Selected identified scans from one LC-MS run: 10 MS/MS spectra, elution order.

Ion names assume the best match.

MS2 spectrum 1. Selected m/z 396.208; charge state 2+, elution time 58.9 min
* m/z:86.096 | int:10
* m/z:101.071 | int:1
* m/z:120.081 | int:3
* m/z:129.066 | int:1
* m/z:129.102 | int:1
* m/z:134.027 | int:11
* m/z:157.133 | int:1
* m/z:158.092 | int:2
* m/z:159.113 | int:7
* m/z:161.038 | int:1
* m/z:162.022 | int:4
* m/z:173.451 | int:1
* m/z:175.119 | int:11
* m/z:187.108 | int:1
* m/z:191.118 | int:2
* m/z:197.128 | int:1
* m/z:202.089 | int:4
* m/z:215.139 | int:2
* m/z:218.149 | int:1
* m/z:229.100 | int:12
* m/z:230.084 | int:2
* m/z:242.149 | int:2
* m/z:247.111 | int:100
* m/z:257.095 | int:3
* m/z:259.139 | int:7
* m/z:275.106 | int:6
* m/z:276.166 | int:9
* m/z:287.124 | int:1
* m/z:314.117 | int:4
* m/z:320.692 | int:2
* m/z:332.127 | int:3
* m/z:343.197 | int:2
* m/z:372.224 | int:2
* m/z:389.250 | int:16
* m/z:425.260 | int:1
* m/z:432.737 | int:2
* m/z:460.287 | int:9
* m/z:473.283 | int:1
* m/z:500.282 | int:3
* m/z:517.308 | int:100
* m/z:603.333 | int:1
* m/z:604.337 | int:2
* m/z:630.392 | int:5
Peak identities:
175.119	y1
276.166	y2
389.250	y3
460.287	y4
517.308	y5
630.392	y6
275.106	b2
332.127	b3
158.092	y1-17
259.139	y2-17
372.224	y3-17
500.282	y5-17
257.095	b2-18
314.117	b3-18
134.027	a1
247.111	a2
101.071	internal GA-28
129.066	internal GA
197.128	internal IT-18
215.139	internal IT
242.149	internal LGA
343.197	internal GAIT
86.096	L/I immonium
Plausible peptides:
#1 C[+58.0055]LGAITR (good, 90%)
Precursor neutral mass: 790.401 Da

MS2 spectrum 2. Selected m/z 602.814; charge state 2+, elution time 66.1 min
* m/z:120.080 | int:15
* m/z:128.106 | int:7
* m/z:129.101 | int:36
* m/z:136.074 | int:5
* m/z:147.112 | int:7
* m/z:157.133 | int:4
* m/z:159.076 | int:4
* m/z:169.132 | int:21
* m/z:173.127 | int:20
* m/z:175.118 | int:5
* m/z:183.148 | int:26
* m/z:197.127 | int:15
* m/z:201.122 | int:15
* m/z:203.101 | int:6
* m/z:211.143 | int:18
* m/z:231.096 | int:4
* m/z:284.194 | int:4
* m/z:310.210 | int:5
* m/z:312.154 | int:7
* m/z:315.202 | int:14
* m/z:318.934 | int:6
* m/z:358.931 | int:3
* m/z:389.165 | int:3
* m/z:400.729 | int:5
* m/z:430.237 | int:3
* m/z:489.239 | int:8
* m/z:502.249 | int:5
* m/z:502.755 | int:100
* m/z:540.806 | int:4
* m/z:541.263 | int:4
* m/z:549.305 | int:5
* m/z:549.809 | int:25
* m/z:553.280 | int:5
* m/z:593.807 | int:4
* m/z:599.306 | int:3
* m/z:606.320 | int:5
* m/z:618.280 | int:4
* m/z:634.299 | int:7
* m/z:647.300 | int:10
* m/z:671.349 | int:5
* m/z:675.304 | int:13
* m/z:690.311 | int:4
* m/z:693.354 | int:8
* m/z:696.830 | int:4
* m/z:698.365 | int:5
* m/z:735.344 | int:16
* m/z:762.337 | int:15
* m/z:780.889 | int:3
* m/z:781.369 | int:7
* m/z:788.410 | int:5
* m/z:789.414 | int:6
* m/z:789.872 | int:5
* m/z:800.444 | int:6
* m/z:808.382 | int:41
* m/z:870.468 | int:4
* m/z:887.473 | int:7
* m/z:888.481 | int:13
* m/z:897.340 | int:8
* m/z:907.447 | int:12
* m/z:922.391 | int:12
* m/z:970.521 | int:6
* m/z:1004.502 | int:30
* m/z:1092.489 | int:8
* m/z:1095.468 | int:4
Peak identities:
147.112	y1
315.202	y3
606.320	y6
693.354	y7
808.382	y8
907.447	y9
1004.502	y10
502.755	y10^2
553.280	y11^2
201.122	b2
599.306	b6
129.101	y1-18
173.127	a2
593.807	precursor-18^2
169.132	internal PV-28
197.127	internal PV
312.154	internal PVD
389.165	internal VDSS
120.080	F immonium
Plausible peptides:
#1 VTPVDSSGFPAK (firm, 99%)
Calculated monoisotopic mass: 1203.6136 Da
Bond coverage: 8 of 11
Precursor neutral mass: 1203.613 Da

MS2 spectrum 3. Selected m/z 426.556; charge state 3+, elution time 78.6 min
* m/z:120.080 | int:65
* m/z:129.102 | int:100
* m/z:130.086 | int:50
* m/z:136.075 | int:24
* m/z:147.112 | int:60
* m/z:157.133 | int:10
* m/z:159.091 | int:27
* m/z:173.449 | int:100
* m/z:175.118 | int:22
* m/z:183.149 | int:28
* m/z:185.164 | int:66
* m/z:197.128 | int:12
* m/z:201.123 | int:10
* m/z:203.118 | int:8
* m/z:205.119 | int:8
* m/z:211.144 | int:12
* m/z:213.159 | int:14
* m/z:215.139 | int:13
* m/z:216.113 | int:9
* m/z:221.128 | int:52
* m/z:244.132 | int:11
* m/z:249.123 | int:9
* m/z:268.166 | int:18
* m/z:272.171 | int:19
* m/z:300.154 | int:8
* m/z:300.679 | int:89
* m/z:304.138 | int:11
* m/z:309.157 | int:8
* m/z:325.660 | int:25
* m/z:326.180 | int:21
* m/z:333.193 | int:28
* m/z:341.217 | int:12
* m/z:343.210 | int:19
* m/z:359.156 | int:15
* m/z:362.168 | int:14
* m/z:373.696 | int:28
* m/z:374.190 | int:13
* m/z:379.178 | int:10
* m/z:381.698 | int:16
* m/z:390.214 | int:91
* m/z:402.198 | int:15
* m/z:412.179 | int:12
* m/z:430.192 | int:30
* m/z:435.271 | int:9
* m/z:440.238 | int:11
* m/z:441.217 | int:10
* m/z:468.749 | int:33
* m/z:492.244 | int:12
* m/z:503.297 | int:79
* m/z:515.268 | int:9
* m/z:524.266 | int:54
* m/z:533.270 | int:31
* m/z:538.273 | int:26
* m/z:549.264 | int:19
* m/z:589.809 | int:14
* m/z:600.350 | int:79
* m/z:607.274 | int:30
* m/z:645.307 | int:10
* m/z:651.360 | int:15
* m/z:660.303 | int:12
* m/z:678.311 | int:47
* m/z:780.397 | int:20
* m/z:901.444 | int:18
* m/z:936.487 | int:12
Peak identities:
147.112	y1
333.193	y2
390.214	y3
503.297	y4
600.350	y5
300.679	y5^2
901.444	y8
515.268	y9^2
249.123	b2
492.244	b4
607.274	b5
304.138	b5^2
678.311	b6
129.102	y1-18
130.086	y1-17
660.303	b6-18
379.178	b7-18^2
221.128	a2
183.149	internal PL-28
211.144	internal PL
268.166	internal PLG
359.156	internal KDD
430.192	internal KDDA
120.080	F immonium
159.091	W immonium
Plausible peptides:
#1 TFKDDAPLGWK (firm, 99%)
Calculated monoisotopic mass: 1276.6452 Da
Bond coverage: 9 of 10
Precursor neutral mass: 1276.646 Da

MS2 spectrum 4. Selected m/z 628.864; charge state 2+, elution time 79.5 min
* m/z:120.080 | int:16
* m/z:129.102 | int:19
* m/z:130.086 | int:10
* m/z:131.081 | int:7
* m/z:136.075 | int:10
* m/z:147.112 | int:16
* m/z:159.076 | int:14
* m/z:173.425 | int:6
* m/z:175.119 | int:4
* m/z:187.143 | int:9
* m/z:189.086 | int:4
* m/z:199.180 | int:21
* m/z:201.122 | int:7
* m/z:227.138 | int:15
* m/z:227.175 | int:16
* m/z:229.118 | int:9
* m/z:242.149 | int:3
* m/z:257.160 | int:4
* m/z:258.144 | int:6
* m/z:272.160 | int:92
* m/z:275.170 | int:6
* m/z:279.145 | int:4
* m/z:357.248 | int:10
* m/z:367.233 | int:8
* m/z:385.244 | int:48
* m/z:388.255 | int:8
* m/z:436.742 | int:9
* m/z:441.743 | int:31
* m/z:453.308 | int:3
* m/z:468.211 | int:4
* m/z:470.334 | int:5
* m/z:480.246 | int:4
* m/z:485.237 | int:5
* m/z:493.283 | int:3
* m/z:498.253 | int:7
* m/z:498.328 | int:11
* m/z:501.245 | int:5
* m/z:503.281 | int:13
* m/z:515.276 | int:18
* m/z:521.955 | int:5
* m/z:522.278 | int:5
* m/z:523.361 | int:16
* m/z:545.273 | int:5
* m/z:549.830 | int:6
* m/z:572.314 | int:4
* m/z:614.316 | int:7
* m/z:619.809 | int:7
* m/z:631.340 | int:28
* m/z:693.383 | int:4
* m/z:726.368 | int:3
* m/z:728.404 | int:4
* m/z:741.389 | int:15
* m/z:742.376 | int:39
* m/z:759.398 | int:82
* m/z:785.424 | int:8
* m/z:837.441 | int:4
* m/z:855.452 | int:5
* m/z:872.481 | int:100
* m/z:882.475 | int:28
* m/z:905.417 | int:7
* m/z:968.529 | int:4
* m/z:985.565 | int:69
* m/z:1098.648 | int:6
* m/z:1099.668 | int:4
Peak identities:
147.112	y1
275.170	y2
388.255	y3
503.281	y4
631.340	y5
759.398	y6
872.481	y7
436.742	y7^2
985.565	y8
493.283	y8^2
1098.648	y9
549.830	y9^2
159.076	b2
272.160	b3
385.244	b4
498.328	b5
129.102	y1-18
130.086	y1-17
257.160	y2-18
258.144	y2-17
614.316	y5-17
741.389	y6-18
742.376	y6-17
855.452	y7-17
367.233	b4-18
131.081	a2
357.248	a4
470.334	a5
199.180	internal IL-28
201.122	internal DL-28
227.175	internal IL
229.118	internal DL
242.149	internal IQ
485.237	internal IQQD
Plausible peptides:
#1 SAILIQQDLQK (firm, 99%)
Calculated monoisotopic mass: 1255.7136 Da
Bond coverage: 9 of 10
Precursor neutral mass: 1255.713 Da

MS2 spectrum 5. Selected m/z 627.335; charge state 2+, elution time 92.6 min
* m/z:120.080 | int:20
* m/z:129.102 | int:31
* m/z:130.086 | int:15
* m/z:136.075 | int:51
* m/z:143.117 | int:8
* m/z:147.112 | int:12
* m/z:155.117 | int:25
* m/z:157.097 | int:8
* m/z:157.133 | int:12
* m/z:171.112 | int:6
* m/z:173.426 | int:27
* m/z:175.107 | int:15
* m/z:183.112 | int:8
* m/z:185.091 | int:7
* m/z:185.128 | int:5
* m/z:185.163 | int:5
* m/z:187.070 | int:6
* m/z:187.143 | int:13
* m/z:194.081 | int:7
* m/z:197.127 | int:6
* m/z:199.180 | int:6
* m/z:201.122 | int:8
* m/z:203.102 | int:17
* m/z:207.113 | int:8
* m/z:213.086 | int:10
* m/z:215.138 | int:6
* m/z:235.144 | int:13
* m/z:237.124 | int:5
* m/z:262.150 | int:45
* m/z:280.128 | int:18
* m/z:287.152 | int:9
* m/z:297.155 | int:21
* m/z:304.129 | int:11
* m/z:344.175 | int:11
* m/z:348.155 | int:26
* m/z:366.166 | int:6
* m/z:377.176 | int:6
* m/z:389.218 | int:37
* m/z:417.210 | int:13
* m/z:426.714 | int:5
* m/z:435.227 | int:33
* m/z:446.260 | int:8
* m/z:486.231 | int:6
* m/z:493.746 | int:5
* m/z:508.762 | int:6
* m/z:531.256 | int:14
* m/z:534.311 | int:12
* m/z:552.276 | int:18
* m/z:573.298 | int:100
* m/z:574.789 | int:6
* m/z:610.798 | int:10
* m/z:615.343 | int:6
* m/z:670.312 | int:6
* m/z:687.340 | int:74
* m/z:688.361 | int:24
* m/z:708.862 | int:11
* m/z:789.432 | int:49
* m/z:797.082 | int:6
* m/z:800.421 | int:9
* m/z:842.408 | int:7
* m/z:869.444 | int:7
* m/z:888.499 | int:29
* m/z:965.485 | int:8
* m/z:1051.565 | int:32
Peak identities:
147.112	y1
446.260	y4
789.432	y7
888.499	y8
1051.565	y9
203.102	b2
366.166	b3
129.102	y1-18
130.086	y1-17
185.091	b2-18
348.155	b3-18
175.107	a2
136.075	Y immonium
Plausible peptides:
#1 TTYVTLEGLEK (firm, 99%)
Calculated monoisotopic mass: 1252.6551 Da
Bond coverage: 5 of 10
Precursor neutral mass: 1252.655 Da

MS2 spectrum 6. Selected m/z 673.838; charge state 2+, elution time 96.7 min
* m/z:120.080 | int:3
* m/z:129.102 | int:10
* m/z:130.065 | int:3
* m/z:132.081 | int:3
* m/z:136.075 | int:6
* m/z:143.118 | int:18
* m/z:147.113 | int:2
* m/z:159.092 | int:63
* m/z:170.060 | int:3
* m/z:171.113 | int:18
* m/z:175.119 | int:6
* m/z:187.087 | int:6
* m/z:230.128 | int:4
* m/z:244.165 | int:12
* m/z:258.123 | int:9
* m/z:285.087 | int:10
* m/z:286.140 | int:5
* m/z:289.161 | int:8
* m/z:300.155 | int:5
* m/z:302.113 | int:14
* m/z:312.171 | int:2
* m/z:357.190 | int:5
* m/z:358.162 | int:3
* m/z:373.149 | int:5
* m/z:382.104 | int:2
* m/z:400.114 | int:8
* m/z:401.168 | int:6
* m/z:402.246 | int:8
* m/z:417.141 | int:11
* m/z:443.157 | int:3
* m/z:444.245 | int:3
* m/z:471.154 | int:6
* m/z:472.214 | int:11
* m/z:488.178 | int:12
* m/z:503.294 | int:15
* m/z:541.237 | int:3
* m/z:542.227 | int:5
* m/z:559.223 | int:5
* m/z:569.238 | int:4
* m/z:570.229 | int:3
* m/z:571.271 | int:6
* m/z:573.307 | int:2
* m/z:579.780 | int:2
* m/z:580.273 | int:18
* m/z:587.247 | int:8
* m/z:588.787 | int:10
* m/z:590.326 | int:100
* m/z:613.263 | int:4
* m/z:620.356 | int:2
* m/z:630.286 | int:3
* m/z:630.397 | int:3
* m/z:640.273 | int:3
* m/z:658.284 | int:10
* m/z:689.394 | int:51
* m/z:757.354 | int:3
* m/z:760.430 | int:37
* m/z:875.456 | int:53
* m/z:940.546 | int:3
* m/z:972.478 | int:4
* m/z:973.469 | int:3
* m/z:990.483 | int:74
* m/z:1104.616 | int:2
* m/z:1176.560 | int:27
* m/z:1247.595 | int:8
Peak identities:
175.119	y1
289.161	y2
402.246	y3
503.294	y4
590.326	y5
689.394	y6
760.430	y7
875.456	y8
990.483	y9
1176.560	y10
588.787	y10^2
1247.595	y11
171.113	b2
357.190	b3
472.214	b4
587.247	b5
658.284	b6
757.354	b7
972.478	y9-18
973.469	y9-17
579.780	y10-18^2
580.273	y10-17^2
569.238	b5-18
640.273	b6-18
143.118	a2
630.286	a6
230.128	internal AW-28
258.123	internal AW
286.140	internal DAV
302.113	internal WD
373.149	internal AWD
401.168	internal DDAV
417.141	internal WDD
488.178	internal AWDD
159.092	W immonium
Plausible peptides:
#1 VAWDDAVSTLNR (firm, 99%)
Calculated monoisotopic mass: 1345.6626 Da
Bond coverage: 11 of 11
Precursor neutral mass: 1345.661 Da

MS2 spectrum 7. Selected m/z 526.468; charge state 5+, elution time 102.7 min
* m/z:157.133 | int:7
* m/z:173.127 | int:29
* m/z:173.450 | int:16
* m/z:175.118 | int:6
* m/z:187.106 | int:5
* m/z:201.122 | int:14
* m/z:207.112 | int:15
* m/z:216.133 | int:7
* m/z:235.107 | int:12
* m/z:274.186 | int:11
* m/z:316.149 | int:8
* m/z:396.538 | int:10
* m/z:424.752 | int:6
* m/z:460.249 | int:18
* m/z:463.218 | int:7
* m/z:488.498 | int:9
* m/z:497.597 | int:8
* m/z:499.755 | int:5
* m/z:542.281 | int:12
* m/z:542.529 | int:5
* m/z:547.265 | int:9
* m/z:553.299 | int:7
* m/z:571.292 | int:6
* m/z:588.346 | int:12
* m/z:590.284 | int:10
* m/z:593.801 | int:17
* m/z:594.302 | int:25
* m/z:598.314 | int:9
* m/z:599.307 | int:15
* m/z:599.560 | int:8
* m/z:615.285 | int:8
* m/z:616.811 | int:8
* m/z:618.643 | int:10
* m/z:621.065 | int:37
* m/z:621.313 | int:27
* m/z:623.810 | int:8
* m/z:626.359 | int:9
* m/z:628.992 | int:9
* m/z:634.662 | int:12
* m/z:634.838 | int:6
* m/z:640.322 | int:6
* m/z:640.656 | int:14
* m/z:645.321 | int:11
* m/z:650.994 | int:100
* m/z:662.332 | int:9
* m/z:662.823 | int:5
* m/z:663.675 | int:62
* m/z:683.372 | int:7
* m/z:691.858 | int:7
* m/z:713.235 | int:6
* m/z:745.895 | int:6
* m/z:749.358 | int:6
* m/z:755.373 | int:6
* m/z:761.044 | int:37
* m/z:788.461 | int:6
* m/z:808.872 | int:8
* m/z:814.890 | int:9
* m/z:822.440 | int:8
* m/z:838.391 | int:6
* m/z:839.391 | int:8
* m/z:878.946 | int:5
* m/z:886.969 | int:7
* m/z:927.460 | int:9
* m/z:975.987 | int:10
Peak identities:
175.118	y1
274.186	y2
460.249	y4
588.346	y5
424.752	y7^2
553.299	y9^2
634.838	y10^2
691.858	y11^2
814.890	y13^2
927.460	y15^2
618.643	y15^3
975.987	y16^2
650.994	y16^3
761.044	y19^3
235.107	b2
463.218	b4
623.810	b11^2
207.112	a2
316.149	internal SLD
Plausible peptides:
#1 FSLDSKPPKMDNYQEFLKGEVR (firm, 99%)
Calculated monoisotopic mass: 2627.3054 Da
Bond coverage: 14 of 21
Precursor neutral mass: 2627.304 Da

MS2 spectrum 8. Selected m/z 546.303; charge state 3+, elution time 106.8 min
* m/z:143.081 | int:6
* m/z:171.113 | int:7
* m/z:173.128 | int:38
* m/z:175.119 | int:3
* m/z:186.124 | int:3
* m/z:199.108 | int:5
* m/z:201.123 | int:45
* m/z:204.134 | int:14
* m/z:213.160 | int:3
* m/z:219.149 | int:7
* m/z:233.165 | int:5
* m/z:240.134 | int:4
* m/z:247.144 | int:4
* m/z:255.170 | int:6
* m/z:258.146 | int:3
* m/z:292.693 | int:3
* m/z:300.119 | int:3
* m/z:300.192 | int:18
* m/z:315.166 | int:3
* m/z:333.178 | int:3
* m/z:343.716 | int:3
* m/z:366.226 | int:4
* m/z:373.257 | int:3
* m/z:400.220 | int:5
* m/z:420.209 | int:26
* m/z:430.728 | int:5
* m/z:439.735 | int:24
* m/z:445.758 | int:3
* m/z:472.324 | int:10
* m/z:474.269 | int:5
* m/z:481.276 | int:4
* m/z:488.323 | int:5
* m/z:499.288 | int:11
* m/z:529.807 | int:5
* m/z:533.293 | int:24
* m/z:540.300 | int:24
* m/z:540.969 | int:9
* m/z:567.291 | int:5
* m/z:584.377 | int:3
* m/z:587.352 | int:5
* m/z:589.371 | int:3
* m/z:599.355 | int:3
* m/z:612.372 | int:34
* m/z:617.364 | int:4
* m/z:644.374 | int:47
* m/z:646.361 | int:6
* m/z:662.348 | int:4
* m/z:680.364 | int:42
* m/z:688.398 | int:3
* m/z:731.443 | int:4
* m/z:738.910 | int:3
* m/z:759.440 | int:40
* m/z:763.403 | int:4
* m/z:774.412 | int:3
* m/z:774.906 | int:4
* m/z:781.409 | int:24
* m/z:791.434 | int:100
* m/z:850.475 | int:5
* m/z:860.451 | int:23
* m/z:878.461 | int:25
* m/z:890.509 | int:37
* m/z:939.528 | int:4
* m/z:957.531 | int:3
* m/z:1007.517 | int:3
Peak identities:
204.134	y2
333.178	y3
420.209	y4
533.293	y5
680.364	y6
781.409	y7
878.461	y8
439.735	y8^2
143.081	b2
400.220	b4
499.288	b5
612.372	b6
759.440	b7
186.124	y2-18
315.166	y3-18
258.146	y5-18^2
662.348	y6-18
763.403	y7-18
860.451	y8-18
430.728	y8-18^2
1007.517	y9-18
738.910	y13-18^2
481.276	b5-18
939.528	b9-18
584.377	a6
731.443	a7
540.300	precursor-18^3
171.113	internal PT-28
199.108	internal PT
213.160	internal VL
488.323	internal KVLF
Plausible peptides:
#1 AAEKVLFPTFLSEGK (firm, 99%)
Calculated monoisotopic mass: 1635.8872 Da
Bond coverage: 11 of 14
Precursor neutral mass: 1635.887 Da
Another precursor seems to contribute: SLVFGDVVVR, 2+, precursor 545.82. Ions: y1 175.119, b2 201.123, b3 300.192, y3 373.257, y4 472.324, y5 587.352, y6 644.374, y8 890.509

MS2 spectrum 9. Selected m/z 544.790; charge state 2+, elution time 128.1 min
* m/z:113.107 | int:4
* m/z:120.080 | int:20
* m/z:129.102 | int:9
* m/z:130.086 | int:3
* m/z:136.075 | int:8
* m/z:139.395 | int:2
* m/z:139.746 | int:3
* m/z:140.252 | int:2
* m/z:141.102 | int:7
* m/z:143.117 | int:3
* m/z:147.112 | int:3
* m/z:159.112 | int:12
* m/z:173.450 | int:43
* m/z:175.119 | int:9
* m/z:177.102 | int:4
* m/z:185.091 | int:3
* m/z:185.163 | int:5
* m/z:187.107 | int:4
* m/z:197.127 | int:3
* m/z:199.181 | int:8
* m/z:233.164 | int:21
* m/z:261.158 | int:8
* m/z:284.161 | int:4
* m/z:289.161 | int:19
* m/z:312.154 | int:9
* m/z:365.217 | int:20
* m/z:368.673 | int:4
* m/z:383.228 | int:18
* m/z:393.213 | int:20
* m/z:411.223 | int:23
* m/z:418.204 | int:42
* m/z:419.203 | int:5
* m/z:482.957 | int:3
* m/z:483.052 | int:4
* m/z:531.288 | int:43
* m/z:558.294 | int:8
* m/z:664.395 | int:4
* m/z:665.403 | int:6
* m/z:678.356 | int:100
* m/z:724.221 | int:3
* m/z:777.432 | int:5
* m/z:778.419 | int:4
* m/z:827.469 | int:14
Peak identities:
175.119	y1
289.161	y2
418.204	y3
531.288	y4
678.356	y5
312.154	b3
411.223	b4
558.294	b5
393.213	b4-18
197.127	a2
284.161	a3
383.228	a4
159.112	internal SV-28
187.107	internal SV
233.164	internal FI-28
261.158	internal FI
120.080	F immonium
Plausible peptides:
#1 [-17.0265]-QLSVFIENR (firm, 99%)
Calculated monoisotopic mass: 1087.5662 Da
Bond coverage: 6 of 8
Precursor neutral mass: 1087.565 Da

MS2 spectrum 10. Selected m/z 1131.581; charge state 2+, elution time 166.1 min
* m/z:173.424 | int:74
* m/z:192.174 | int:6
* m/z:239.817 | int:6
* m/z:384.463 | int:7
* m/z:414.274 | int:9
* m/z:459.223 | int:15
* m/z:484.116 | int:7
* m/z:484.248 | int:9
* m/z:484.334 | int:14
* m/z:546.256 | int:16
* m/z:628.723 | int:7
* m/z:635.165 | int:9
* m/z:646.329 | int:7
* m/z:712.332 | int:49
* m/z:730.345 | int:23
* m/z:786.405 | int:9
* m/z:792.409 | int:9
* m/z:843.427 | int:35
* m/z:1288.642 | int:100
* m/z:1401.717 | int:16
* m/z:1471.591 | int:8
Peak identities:
414.274	y4
786.405	y8
1288.642	y12
1401.717	y13
459.223	b4
546.256	b5
730.345	b7-18
843.427	b8-18
Plausible peptides:
#1 [-17.0265]-QFSISTTLIPLEYAGEDGPIK (good, 90%)
Calculated monoisotopic mass: 2261.1467 Da
Bond coverage: 6 of 20
Precursor neutral mass: 2261.147 Da

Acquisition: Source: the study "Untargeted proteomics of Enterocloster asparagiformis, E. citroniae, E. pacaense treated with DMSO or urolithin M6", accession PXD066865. Sample conditions: material: cell lysate; treatment: vehicle (DMSO); time: 4 h. Proteins were cut into peptides with trypsin. Acquisition instrument: Orbitrap Fusion.